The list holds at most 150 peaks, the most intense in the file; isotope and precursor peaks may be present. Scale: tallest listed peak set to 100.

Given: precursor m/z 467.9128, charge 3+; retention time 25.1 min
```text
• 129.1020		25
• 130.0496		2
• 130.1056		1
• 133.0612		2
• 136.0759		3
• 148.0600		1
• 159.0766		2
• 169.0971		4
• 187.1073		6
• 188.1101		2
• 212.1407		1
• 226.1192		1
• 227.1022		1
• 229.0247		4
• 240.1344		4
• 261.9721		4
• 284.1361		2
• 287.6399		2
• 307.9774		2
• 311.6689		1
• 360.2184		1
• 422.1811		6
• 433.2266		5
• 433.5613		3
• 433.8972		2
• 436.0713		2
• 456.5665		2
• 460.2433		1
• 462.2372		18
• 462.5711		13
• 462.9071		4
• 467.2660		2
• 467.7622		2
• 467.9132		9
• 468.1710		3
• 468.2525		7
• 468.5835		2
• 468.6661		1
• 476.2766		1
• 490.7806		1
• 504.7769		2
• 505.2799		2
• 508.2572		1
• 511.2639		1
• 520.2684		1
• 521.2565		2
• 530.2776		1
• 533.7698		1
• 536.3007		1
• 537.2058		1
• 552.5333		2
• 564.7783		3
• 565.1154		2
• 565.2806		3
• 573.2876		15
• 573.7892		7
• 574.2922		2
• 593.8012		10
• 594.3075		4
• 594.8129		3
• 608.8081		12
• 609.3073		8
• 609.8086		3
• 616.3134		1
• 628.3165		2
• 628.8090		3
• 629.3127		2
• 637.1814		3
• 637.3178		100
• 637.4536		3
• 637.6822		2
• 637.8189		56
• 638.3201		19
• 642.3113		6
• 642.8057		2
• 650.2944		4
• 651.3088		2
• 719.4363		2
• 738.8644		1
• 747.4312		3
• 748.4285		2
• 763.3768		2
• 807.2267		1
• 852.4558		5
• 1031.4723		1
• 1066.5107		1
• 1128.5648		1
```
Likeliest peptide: KGAPERILDRC[+57.0215]S, confident, 99%
Elemental formula: C57H100N20O19S
Monoisotopic mass: 1400.7194 Da
Matched intensity: 66%
Cleavages seen: 8 of 11
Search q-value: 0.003
Measured neutral mass: 1400.717 Da
Specificity: one end was not made by the enzyme
Stretches of unproven order: P4-E5, R10-S12
Peak annotations: 169.0971 (b2-NH3) | 226.1192 (internal GAP) | 227.1022 (internal PE) | 240.1344 (b3-NH3) | 311.6689 (b6-NH3^2) | 422.1811 (y3) | 460.2433 (y7^2) | 462.2372 (p-NH3^3) | 462.5711 (p-NH3^3+i) | 462.9071 (p-NH3^3+2i) | 467.9132 (p^3) | 490.7806 (b9^2) | 537.2058 (y4) | 564.7783 (y9-NH3^2) | 565.2806 (y9-NH3^2+i) | 573.2876 (y9^2) | 573.7892 (y9^2+i) | 574.2922 (y9^2+2i) | 608.8081 (y10^2) | 609.3073 (y10^2+i) | 609.8086 (y10^2+2i) | 628.3165 (y11-H2O^2) | 628.8090 (y11-NH3^2) | 629.3127 (y11-NH3^2+i) | 637.3178 (y11^2) | 637.8189 (y11^2+i) | 638.3201 (y11^2+2i) | 650.2944 (y5) | 763.3768 (y6) | 1128.5648 (y9-NH3)

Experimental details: Species of origin: Homo sapiens. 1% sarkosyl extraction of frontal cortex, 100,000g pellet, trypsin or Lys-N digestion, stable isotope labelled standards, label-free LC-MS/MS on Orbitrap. Recorded for this sample: material: frontal cortex; clinical group: Alzheimer's disease. Enzyme used for proteolysis: Lys-N. Acquisition details: instrument Orbitrap Eclipse, fragmentation HCD.